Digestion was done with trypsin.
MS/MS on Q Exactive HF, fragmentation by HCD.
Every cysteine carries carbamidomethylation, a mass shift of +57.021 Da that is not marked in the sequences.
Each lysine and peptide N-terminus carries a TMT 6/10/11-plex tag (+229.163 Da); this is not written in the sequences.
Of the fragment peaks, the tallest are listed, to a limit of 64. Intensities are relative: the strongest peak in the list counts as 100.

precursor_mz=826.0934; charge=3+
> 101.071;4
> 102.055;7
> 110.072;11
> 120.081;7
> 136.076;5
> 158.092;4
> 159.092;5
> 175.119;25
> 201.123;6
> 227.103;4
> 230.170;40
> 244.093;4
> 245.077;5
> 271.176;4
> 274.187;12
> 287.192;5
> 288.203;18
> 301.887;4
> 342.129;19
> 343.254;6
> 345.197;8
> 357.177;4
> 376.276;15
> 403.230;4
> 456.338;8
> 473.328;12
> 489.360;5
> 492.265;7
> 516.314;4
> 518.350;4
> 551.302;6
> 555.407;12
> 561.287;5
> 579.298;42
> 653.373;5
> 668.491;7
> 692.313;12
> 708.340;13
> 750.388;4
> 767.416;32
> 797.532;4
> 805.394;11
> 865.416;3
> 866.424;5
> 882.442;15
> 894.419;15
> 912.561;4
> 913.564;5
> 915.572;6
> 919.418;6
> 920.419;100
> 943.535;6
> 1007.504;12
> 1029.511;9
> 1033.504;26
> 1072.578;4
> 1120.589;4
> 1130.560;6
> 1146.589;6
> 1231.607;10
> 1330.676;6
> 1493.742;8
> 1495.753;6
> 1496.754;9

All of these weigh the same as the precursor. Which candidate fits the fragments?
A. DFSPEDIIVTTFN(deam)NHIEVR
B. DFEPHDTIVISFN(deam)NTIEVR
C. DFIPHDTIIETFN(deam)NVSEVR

Final answer: A, DFSPEDIIVTTFN(deam)NHIEVR.

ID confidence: 0.99
Peak labels: 102.06 immonium E | 110.07 immonium H | 120.08 immonium F | 158.09 y1-NH3 | 175.12 y1 | 201.12 int. VT | 227.10 int. PE | 230.17 tag ion | 245.08 int. ED | 274.19 y2 | 342.13 int. PED | 345.20 b1 | 403.23 y3 | 492.27 b2 | 516.31 y4 | 551.30 a3 | 561.29 b3-H2O | 579.30 b3 | 653.37 y5 | 750.39 y6-NH3 | 767.42 y6 | 805.39 b5 | 865.42 y7-NH3 | 882.44 y7 | 920.42 b6 | 1029.51 y8 | 1033.50 b7 | 1130.56 y9 | 1146.59 b8 | 1231.61 y10 | 1330.68 y11